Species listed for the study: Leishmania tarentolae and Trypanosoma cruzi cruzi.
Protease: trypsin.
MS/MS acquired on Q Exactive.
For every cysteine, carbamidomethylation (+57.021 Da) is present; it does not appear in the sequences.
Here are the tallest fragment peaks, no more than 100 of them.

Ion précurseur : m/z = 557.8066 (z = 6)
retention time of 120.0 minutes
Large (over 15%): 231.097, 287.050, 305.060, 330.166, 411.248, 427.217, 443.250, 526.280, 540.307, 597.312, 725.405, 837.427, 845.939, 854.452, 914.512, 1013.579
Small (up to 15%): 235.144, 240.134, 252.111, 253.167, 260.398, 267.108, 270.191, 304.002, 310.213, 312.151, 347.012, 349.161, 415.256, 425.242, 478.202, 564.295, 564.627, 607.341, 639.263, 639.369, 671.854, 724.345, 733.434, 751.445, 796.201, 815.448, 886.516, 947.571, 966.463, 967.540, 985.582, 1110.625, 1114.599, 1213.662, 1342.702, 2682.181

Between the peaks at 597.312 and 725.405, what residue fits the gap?
Gap 128.093: lysine (K), residue mass 128.095.

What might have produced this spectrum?
TEVLPVVIRPPTSYVPNHEVFLEKADVHR [99%]

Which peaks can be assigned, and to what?
- b3, 330.17
- b4, 443.25
- b2, 231.10
- y5, 597.31
- b5, 540.31
- y4, 526.28
- y6, 725.41
- y14^2, 845.94
- y3, 411.25
- y7, 854.45
- y7-17, 837.43
- y9, 1114.60
- y8, 967.54
- y11^2, 671.85
- y14^3 iso1, 564.63
- a4, 415.26
- internal PNHE, 478.20
- y10, 1213.66
- y10^2, 607.34
- internal NH, 252.11
- y11, 1342.70
- internal PNHEVF, 724.35
- internal PNH, 349.16
- internal VLP, 310.21
- internal HE, 267.11
- b3-18, 312.15
- b6, 639.37
- b4-18, 425.24
- y14^3, 564.30
- internal IR, 270.19

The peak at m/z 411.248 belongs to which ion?
It is y3 at m/z 411.248: the last 3 residues (VHR), charge 1+.

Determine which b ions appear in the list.
b2, b3, b4, b5 and b6.

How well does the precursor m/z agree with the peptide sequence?
The error is +0.8 ppm relative to the theoretical m/z of 557.8061.

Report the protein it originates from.
Small ribosomal subunit protein mS41 (LtaPh_3306500, A0A640KQY2, Leishmania tarentolae), residues 38 to 66.